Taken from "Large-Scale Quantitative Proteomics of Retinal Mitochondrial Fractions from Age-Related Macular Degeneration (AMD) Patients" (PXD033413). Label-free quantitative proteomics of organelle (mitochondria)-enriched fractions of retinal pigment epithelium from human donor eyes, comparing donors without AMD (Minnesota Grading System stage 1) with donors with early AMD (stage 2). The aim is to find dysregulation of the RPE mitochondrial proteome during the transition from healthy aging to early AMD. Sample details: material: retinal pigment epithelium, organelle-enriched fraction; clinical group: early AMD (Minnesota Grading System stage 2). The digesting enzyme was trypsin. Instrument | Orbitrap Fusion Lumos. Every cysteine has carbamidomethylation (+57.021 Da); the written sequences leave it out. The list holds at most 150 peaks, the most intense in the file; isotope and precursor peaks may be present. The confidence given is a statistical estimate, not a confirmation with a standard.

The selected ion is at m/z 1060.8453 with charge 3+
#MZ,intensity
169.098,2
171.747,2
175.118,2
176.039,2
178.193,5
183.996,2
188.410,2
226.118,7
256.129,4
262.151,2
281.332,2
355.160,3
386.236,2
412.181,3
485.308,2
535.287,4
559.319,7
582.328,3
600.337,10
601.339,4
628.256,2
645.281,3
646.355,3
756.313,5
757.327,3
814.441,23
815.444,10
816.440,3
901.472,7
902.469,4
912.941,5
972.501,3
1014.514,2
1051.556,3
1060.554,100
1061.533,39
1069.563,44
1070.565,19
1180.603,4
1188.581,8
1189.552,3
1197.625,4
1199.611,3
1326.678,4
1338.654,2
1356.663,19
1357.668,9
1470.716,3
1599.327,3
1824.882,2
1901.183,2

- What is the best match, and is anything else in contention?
  1. KASVVDPSTESSPAPQEGSEQPASPASPLSSR, secure

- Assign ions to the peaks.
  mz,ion
169.098,internal PA
175.118,y1
226.118,internal PQ
256.129,internal SPA
262.151,y2
355.160,internal PQE
386.236,b4
412.181,internal PQEG
485.308,b5
535.287,y11²⁺
559.319,y5
582.328,b6-H2O
600.337,b6
601.339,b6 M+1
628.256,internal PQEGSE
646.355,y6
814.441,y8
815.444,y8 M+1
816.440,y8 M+2
901.472,y9
902.469,y9 M+1
912.941,y18²⁺
972.501,y10
1014.514,b10
1051.556,y11-H2O
1069.563,y11
1070.565,y11 M+1
1180.603,y12-NH3
1188.581,b12
1197.625,y12
1326.678,y13
1338.654,b14-H2O
1356.663,b14
1357.668,b14 M+1
1470.716,y15
1824.882,y18